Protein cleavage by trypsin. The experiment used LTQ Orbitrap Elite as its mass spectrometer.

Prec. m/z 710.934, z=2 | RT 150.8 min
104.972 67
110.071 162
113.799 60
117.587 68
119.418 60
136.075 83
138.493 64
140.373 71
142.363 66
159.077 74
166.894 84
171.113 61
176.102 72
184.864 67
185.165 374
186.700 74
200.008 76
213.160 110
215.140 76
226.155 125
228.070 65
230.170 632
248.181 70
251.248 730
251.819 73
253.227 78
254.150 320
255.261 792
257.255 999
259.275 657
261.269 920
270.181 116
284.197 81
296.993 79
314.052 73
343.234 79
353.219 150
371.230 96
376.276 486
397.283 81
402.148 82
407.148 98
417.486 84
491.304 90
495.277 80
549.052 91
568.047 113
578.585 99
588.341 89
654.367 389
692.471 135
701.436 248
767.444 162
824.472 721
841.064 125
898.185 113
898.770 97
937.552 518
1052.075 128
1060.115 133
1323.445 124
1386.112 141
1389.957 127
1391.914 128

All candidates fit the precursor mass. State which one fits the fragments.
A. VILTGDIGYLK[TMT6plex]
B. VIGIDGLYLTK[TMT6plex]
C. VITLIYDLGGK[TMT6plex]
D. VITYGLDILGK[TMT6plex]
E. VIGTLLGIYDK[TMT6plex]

Pick E, VIGTLLGIYDK[TMT6plex]. The b and y ions that match come to 3 for A, 3 for B, 2 for C, 2 for D and 9 for E.

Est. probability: 0.99
Labelled peaks: 136.075 is imm. Y, 185.165 is a2+, 213.160 is b2+, 230.170 is cleaved tag, 270.181 is b3+, 284.197 is internal LLG, 343.234 is a4+, 353.219 is b4-H2O+, 371.230 is b4+, 376.276 is y1+, 397.283 is internal LLGI, 491.304 is y2+, 654.367 is y3+, 767.444 is y4+, 824.472 is y5+, 937.552 is y6+